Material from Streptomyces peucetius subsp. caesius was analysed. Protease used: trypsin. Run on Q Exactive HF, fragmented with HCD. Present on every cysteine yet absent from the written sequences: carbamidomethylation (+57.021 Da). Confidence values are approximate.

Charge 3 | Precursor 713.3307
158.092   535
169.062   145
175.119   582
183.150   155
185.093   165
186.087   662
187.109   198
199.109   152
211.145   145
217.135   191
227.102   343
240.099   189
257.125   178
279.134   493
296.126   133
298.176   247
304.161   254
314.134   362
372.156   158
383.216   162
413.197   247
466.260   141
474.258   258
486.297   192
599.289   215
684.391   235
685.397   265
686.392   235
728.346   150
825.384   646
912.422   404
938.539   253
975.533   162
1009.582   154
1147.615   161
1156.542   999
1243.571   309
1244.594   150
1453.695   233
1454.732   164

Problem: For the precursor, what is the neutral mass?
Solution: 2136.970 Da. Working: subtract the proton mass 1.00728 from the m/z, then multiply by 3.

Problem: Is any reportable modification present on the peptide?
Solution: Modifications to report: none.

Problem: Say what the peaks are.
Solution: 175.119 is y1, 383.216 is y3, 599.289 is y5, 825.384 is y7, 413.197 is y7(2+), 912.422 is y8, 1156.542 is y10, 1243.571 is y11, 1453.695 is y13, 186.087 is b2, 257.125 is b3, 372.156 is b4, 169.062 is b2-17, 240.099 is b3-17, 158.092 is a2, 183.150 is int. PL-28, 185.093 is int. SP, 199.109 is int. PE-28, 211.145 is int. PL, 227.102 is int. PE, 296.126 is int. PES-18, 298.176 is int. SPL, 314.134 is int. PES

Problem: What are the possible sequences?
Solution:
  NAADPESPLSPFSPESEHAR	99%

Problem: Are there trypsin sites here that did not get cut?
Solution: Zero missed sites.